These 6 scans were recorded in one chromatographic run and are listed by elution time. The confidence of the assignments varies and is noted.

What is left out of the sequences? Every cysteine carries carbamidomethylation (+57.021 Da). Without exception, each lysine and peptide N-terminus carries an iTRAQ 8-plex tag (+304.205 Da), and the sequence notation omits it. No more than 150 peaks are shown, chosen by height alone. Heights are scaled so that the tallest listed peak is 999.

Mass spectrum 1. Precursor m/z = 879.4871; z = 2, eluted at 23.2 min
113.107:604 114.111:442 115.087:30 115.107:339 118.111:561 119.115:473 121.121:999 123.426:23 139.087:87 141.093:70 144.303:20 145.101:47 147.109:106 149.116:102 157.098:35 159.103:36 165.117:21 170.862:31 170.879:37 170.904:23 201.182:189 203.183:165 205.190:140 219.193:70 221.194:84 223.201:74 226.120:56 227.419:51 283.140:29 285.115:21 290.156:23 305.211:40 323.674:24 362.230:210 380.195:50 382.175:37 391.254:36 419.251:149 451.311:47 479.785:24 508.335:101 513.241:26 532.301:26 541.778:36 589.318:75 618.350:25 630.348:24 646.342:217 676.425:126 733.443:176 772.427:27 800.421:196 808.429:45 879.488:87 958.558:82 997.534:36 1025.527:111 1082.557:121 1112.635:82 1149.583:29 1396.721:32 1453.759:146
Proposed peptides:
- GGP[Oxidation]GGPGPQGPAGK [probable]
Neutral mass: 1756.960 Da
Labelled peaks: 451.311 (y1), 508.335 (y2), 676.425 (y4), 733.443 (y5), 958.558 (y7), 479.785 (y7++), 1112.635 (y9), 1396.721 (y13), 362.230 (b1), 419.251 (b2), 532.301 (b3), 589.318 (b4), 646.342 (b5), 800.421 (b7), 1025.527 (b9), 1082.557 (b10), 391.254 (a2), 618.350 (a5), 997.534 (a9), 879.488 (prec++), 283.140 (int GPQ), 285.115 (int GP[Oxidation]GG), 305.211 (cleaved tag), 113.107 (reporter), 114.111 (reporter), 115.107 (reporter), 118.111 (reporter), 119.115 (reporter), 121.121 (reporter)

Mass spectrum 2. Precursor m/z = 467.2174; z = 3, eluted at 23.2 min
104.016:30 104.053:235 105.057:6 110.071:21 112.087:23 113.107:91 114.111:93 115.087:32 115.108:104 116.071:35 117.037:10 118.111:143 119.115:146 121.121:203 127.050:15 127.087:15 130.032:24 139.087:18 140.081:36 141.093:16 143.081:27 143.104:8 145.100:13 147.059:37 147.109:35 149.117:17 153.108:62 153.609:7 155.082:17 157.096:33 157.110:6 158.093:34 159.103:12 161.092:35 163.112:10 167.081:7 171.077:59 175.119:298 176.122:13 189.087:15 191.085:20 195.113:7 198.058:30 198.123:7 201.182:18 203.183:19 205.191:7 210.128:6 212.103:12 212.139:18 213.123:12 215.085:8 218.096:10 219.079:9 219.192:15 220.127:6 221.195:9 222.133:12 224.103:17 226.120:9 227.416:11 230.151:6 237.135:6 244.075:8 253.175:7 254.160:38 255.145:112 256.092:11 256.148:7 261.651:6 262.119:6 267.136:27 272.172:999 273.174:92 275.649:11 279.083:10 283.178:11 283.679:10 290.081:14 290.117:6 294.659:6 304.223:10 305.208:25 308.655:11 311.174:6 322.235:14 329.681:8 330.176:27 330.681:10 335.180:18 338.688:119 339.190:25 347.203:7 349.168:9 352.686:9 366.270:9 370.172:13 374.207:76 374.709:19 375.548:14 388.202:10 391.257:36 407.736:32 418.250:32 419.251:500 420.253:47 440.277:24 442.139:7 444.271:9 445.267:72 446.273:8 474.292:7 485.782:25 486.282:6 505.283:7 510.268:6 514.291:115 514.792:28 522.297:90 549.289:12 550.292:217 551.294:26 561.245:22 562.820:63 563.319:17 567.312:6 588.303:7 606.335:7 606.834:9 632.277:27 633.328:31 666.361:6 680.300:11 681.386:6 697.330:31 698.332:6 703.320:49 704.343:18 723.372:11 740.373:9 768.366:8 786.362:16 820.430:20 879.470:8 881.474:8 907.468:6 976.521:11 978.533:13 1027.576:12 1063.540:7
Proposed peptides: unidentified
Neutral mass: 1398.630 Da

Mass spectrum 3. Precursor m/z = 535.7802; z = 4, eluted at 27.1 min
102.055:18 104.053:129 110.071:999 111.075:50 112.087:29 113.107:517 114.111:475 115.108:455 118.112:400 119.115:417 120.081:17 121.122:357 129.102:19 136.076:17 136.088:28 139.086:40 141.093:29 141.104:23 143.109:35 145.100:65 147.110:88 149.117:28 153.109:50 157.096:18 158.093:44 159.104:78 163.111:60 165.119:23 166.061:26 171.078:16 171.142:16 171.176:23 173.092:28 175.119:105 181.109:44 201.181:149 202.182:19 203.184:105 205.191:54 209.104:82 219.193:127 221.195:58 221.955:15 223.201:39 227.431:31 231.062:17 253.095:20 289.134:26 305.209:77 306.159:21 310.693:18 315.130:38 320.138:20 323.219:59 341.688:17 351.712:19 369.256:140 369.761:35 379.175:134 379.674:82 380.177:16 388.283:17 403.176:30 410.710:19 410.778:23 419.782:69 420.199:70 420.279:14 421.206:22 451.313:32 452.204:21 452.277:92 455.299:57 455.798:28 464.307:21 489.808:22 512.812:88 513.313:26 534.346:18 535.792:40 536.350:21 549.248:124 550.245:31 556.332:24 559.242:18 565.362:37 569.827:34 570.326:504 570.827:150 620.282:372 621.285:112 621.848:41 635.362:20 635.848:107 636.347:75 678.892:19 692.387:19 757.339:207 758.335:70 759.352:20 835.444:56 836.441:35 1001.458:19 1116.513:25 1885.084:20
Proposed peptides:
- KTAN[Deamidated]DMIHAENMR [secure]
Species: Capra hircus
Neutral mass: 2139.092 Da
Labelled peaks: 175.119 (y1), 306.159 (y2), 420.199 (y3), 549.248 (y4), 620.282 (y5), 757.339 (y6), 379.175 (y6++), 1001.458 (y8), 369.256 (b1++), 419.782 (b2++), 455.299 (b3++), 512.812 (b4++), 570.326 (b5++), 635.848 (b6++), 692.387 (b7++), 158.093 (y1-NH3), 289.134 (y2-NH3), 403.176 (y3-NH3), 410.778 (b2-H2O++), 173.092 (int TA), 181.109 (int HA-CO), 209.104 (int HA), 231.062 (int N[Deamidated]D), 315.130 (int AEN), 102.055 (imm E), 104.053 (imm M), 110.071 (imm H), 112.087 (imm R-NH3), 305.209 (cleaved tag), 113.107 (reporter), 114.111 (reporter), 115.108 (reporter), 118.112 (reporter), 119.115 (reporter), 121.122 (reporter), 111.075 (imm H 13C), 369.761 (b1++ 13C), 379.674 (y6++ 13C), 380.177 (y6++ 13C2), 420.279 (b2++ 13C), 421.206 (y3 13C), 455.798 (b3++ 13C), 513.313 (b4++ 13C), 570.827 (b5++ 13C), 621.285 (y5 13C), 636.347 (b6++ 13C), 758.335 (y6 13C)

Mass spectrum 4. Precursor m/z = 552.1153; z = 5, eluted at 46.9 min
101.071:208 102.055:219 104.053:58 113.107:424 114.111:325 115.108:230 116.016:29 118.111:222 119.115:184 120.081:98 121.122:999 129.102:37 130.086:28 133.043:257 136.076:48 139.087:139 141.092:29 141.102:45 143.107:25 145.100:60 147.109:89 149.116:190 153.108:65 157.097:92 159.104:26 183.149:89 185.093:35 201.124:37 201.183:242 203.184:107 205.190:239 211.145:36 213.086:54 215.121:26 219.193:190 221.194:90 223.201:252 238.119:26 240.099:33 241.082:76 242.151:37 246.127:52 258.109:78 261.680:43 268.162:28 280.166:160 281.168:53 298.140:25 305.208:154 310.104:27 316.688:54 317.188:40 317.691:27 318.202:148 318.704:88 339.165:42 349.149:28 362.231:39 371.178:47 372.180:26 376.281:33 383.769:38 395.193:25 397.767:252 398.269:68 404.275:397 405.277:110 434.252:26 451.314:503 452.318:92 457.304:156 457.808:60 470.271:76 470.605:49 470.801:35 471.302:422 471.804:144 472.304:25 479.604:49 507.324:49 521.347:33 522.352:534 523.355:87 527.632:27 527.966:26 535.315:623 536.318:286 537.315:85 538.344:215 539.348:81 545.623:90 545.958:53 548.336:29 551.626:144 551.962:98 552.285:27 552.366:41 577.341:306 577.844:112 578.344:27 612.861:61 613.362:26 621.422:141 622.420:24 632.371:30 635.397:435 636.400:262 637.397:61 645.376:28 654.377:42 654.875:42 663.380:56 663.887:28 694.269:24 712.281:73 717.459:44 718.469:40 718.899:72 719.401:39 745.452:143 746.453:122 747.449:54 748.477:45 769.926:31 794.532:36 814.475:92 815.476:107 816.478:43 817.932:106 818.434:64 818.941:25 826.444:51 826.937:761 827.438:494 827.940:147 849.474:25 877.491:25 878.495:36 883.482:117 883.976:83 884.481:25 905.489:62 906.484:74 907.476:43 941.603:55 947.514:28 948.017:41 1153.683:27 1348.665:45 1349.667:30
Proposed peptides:
- GKFPDAT[Dehydrated]ETDLQELVAK [favoured]
- GKFPDATE[Dehydrated]TDLQELVAK [outside chance]
- GKFPDATET[Dehydrated]DLQELVAK [outside chance]
The doubt is over which residue is modified.
Neutral mass: 2755.540 Da
Labelled peaks (first sequence): 451.314 (y1), 522.352 (y2), 261.680 (y2++), 621.422 (y3), 362.231 (b1), 794.532 (b2), 397.767 (b2++), 941.603 (b3), 471.302 (b3++), 1153.683 (b5), 577.341 (b5++), 612.861 (b6++), 654.377 (b7++), 718.899 (b8++), 826.937 (b10++), 883.482 (b11++), 947.514 (b12++), 645.376 (b7-H2O++), 817.932 (b10-H2O++), 101.071 (imm Q), 102.055 (imm E), 113.107 (reporter), 114.111 (reporter), 115.108 (reporter), 118.111 (reporter), 119.115 (reporter), 121.122 (reporter), 398.269 (b2++ 13C), 452.318 (y1 13C), 471.804 (b3++ 13C), 472.304 (b3++ 13C2), 523.355 (y2 13C), 577.844 (b5++ 13C), 578.344 (b5++ 13C2), 613.362 (b6++ 13C), 622.420 (y3 13C), 654.875 (b7++ 13C), 719.401 (b8++ 13C), 818.434 (b10-H2O++ 13C), 818.941 (b10-H2O++ 13C2), 827.438 (b10++ 13C), 827.940 (b10++ 13C2), 883.976 (b11++ 13C), 884.481 (b11++ 13C2), 948.017 (b12++ 13C)

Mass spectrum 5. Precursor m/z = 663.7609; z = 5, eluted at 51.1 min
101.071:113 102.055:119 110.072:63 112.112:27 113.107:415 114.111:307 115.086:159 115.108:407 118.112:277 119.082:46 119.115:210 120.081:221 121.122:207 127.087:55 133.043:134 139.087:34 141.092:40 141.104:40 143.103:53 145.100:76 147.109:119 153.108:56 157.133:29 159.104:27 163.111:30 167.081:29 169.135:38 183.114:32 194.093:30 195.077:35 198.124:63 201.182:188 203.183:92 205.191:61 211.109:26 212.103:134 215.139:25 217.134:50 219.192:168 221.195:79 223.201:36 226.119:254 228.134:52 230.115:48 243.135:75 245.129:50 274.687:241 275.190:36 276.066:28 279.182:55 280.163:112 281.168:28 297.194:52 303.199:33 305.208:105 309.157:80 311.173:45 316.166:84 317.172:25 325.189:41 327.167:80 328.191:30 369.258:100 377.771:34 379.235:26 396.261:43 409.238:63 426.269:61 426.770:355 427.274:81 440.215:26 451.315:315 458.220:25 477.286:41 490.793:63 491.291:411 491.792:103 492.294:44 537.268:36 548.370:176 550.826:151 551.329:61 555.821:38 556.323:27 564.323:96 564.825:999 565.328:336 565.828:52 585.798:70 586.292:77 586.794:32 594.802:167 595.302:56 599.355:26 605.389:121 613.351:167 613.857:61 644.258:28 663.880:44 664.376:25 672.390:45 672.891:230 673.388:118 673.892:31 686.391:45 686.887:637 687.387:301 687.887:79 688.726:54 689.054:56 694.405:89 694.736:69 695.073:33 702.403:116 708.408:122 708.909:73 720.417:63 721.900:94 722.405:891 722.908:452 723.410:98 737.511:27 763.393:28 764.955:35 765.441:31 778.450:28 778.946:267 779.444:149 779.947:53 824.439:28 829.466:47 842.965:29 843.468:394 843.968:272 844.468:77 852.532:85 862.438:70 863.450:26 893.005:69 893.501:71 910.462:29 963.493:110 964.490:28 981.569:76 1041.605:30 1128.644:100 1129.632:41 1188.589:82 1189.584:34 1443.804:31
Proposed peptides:
- KDEFPFALEVQTLPQTCD[Dehydrated]GPK [uncertain]
- KDEFPFALEVQTLPQT[Dehydrated]CDGPK [outside chance]
The doubt is over which residue is modified.
Neutral mass: 3313.768 Da
Labelled peaks (first sequence): 451.315 (y1), 548.370 (y2), 274.687 (y2++), 605.389 (y3), 303.199 (y3++), 702.403 (y4), 862.438 (y5), 963.493 (y6), 1188.589 (y8), 594.802 (y8++), 737.511 (b1), 369.258 (b1++), 852.532 (b2), 426.770 (b2++), 981.569 (b3), 491.291 (b3++), 1128.644 (b4), 564.825 (b4++), 613.351 (b5++), 686.887 (b6++), 1443.804 (b7), 722.405 (b7++), 778.946 (b8++), 843.468 (b9++), 893.005 (b10++), 537.268 (y7-H2O++), 585.798 (y8-H2O++), 586.292 (y8-NH3++), 555.821 (b4-H2O++), 198.124 (int PQ-CO), 215.139 (int TL), 217.134 (int FP-CO), 226.119 (int PQ), 228.134 (int VQ), 243.135 (int LE), 245.129 (int FP), 316.166 (int PFA), 327.167 (int PQT), 458.220 (int EVQT), 101.071 (imm Q), 102.055 (imm E), 133.043 (imm C(cam)), 113.107 (reporter), 114.111 (reporter), 115.108 (reporter), 118.112 (reporter), 119.115 (reporter), 121.122 (reporter), 275.190 (y2++ 13C), 317.172 (int PFA 13C), 427.274 (b2++ 13C), 491.792 (b3++ 13C), 492.294 (b3++ 13C2), 556.323 (b4-H2O++ 13C), 565.328 (b4++ 13C), 565.828 (b4++ 13C2), 586.794 (y8-NH3++ 13C), 595.302 (y8++ 13C), 613.857 (b5++ 13C), 687.387 (b6++ 13C), 687.887 (b6++ 13C2), 722.908 (b7++ 13C), 723.410 (b7++ 13C2), 779.444 (b8++ 13C), 779.947 (b8++ 13C2), 843.968 (b9++ 13C), 844.468 (b9++ 13C2), 893.501 (b10++ 13C), 964.490 (y6 13C), 1189.584 (y8 13C)

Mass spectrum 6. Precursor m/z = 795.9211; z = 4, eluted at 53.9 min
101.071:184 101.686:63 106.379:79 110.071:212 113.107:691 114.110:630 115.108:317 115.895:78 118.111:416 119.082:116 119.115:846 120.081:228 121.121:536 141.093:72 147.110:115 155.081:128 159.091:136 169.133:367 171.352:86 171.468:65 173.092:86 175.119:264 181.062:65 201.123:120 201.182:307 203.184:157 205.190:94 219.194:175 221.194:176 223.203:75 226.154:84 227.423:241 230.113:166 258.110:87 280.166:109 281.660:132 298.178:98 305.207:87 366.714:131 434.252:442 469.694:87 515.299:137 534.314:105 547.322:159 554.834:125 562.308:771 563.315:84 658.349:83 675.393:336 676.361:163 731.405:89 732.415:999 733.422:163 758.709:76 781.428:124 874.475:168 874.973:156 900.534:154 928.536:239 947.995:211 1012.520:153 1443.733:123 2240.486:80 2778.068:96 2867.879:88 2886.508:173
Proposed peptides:
- EQLGPVTQEFWD[Dehydrated]NLEKETASLR [uncertain]
- EQLGPVTQEFWDNLE[Dehydrated]KETASLR [outside chance]
The doubt is over which residue is modified.
Neutral mass: 3179.655 Da
Labelled peaks (first sequence): 175.119 (y1), 547.322 (y5), 676.361 (y6), 554.834 (y7++), 781.428 (y11++), 874.475 (y12++), 947.995 (y13++), 1012.520 (y14++), 434.252 (b1), 562.308 (b2), 675.393 (b3), 732.415 (b4), 928.536 (b6), 658.349 (y6-H2O), 534.314 (a2), 155.081 (int GP), 173.092 (int TA), 201.123 (int VT), 230.113 (int TQ), 101.071 (imm Q), 159.091 (imm W), 113.107 (reporter), 114.110 (reporter), 115.108 (reporter), 118.111 (reporter), 119.115 (reporter), 121.121 (reporter), 563.315 (b2 13C), 733.422 (b4 13C), 874.973 (y12++ 13C)

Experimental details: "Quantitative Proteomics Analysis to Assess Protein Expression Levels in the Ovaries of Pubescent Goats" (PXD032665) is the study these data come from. The material is from Capra hircus. Sample details: strain: Anhui white goat; material: ovary; itraq mix: prepubertal and pubertal ovaries. Digestion protease: trypsin. Instrument: Q Exactive HF.